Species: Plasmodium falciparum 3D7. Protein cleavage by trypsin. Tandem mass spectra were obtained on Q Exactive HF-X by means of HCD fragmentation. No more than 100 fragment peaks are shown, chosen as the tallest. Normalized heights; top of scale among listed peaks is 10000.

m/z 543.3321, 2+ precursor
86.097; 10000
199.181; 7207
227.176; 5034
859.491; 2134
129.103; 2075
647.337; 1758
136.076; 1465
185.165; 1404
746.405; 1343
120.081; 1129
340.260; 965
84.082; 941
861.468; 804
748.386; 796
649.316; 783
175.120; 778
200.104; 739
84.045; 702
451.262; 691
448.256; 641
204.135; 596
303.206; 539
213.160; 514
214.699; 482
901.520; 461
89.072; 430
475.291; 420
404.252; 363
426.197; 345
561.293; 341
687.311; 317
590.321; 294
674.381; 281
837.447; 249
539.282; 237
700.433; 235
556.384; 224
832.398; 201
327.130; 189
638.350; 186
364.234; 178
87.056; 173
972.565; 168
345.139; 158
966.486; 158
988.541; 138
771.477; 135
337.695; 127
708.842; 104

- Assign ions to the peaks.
  y2 204.135
y3 303.206
y4 404.252
y5 475.291
y6 590.321
y7 647.337
y8 746.405
y9 859.491
b2 227.176
b3 340.260
y1-H2O 129.103
a2 199.181
int(LV-CO) 185.165
int(LV) 213.160
int(GDAT) 345.139
immonium K-NH3 84.082
immonium L/I 86.097

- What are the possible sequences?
  #1 IILVGDATVGK, very strong

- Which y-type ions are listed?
  y2, y3, y4, y5, y6, y7, y8 and y9.